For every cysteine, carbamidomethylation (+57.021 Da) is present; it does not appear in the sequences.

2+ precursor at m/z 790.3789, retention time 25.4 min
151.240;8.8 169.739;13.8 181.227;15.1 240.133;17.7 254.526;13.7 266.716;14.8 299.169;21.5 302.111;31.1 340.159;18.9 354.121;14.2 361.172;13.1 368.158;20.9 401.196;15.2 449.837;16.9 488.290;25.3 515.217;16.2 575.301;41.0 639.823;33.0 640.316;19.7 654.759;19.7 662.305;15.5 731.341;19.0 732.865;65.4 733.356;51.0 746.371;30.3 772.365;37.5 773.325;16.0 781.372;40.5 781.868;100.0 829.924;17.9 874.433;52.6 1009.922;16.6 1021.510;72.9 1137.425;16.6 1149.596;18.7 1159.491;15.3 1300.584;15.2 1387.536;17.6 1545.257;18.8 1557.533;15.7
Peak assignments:
ion	m/z
p-NH3²⁺	781.87
y8	1021.51
y11²⁺	732.87
y7	874.43
y9²⁺	575.30
p-H2O²⁺	781.37
y10²⁺	639.82
b2	302.11
y6	746.37
y4	488.29
y9	1149.60
Top candidate: DWEKFQEEAKNR (99%)
Modified residues: none | Precursor error: +0.4 ppm | Explained intensity: 49% | Bond coverage: 7 of 11 | Observed mass: 1578.743 Da

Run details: Sample details: run type: standard. The peptide ions were fragmented by HCD. The sample consists of synthetic peptides.